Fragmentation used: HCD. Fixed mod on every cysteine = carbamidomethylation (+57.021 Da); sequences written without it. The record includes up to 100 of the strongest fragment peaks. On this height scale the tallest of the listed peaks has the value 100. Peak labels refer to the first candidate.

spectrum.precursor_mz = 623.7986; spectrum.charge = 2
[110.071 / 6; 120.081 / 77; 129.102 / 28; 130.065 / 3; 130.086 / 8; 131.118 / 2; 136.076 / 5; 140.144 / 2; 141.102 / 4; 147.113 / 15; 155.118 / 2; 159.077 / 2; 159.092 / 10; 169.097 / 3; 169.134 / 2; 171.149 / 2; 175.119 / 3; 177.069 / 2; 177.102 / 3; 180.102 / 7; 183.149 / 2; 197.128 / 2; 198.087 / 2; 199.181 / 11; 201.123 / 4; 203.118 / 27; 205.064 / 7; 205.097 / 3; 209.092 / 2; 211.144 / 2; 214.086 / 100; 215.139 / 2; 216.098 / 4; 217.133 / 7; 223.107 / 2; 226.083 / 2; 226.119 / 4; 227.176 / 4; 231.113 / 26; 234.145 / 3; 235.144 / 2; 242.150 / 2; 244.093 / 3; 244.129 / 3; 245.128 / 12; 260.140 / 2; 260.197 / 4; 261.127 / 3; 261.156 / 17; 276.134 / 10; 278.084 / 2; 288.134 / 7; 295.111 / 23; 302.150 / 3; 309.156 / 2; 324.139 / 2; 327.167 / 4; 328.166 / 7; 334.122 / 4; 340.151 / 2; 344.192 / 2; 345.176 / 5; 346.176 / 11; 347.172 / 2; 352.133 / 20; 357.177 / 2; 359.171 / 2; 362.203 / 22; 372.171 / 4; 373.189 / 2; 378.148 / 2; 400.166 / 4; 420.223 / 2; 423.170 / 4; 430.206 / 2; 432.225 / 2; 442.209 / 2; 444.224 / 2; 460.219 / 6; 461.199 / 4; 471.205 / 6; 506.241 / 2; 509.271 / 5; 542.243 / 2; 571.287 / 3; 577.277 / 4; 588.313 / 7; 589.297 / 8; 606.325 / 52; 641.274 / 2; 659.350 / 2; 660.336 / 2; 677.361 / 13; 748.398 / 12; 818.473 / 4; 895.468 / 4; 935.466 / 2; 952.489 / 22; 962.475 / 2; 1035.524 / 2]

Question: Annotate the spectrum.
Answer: [(147.113, "y1"), (261.156, "y2"), (362.203, "y3"), (509.271, "y4"), (606.325, "y5"), (677.361, "y6"), (748.398, "y7"), (895.468, "y8"), (952.489, "y9"), (295.111, "b2"), (352.133, "b3"), (641.274, "b6"), (129.102, "y1-18"), (130.086, "y1-17"), (244.129, "y2-17"), (344.192, "y3-18"), (345.176, "y3-17"), (588.313, "y5-18"), (589.297, "y5-17"), (659.350, "y6-18"), (660.336, "y6-17"), (935.466, "y9-17"), (1035.524, "y10-64"), (231.113, "b2-64"), (288.134, "b3-64"), (334.122, "b3-18"), (506.241, "b5-64"), (577.277, "b6-64"), (324.139, "a3"), (141.102, "internal AP-28"), (169.097, "internal AP"), (177.069, "internal M(+15.99)G-28"), (177.102, "internal GF-28"), (198.087, "internal TN-18"), (205.064, "internal M(+15.99)G"), (205.097, "internal GF"), (216.098, "internal TN"), (217.133, "internal PF-28"), (245.128, "internal PF"), (276.134, "internal GFA"), (328.166, "internal PFT-18"), (346.176, "internal PFT"), (347.172, "internal GFAA"), (423.170, "internal M(+15.99)GFA"), (460.219, "internal PFTN"), (120.081, "imm F")]

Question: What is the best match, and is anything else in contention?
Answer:
#1 FM(+15.99)GFAAPFTNK: 0.99

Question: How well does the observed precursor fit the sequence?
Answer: The m/z should be 623.7999 in theory, so the error is -2.1 ppm.

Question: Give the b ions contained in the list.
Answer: b2, b3 and b6.

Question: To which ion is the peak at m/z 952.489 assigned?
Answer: The ion observed at m/z 952.489 is y9. It represents the last 9 residues (GFAAPFTNK), charge 1+.